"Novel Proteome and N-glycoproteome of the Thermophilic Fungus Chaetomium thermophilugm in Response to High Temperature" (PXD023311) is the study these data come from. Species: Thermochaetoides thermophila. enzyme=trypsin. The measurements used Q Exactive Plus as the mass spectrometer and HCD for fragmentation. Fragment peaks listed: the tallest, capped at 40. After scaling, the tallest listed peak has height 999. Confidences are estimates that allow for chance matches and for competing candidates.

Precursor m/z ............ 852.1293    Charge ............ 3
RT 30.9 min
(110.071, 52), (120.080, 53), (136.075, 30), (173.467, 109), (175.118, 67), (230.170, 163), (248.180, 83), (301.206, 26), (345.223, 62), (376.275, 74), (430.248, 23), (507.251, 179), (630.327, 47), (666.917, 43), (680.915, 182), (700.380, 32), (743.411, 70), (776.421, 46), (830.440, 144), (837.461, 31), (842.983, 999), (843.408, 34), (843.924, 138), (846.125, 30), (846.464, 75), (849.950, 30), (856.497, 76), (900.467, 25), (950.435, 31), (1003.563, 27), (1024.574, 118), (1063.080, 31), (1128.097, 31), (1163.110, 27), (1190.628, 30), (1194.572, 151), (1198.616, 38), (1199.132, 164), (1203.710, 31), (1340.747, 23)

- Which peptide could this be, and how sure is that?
  #1 [TMT6plex]-AEAELIFK[TMT6plex]PFSQIDGSSTR - 99%

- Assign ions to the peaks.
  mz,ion
120.080,F immonium
175.118,y1
230.170,whole tag
301.206,b1
430.248,b2
507.251,y5
630.327,b4
680.915,b8(2+)
743.411,b5
776.421,y12(2+)
846.125,p-18(3+)
846.464,p-17(3+)
849.950,y13(2+)
856.497,b6
1003.563,b7
1024.574,b14(2+)
1063.080,y17(2+)
1190.628,b18(2+)
1194.572,y11

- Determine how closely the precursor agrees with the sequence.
  Error -7.2 ppm vs. calculated m/z 852.1354.

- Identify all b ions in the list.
  b1, b2, b4, b5, b6, b7, b8, b14 and b18.

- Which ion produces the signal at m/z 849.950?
  Ion: y13(2+). m/z: 849.950. Corresponds to the last 13 residues (FKPFSQIDGSSTR), charge 2+.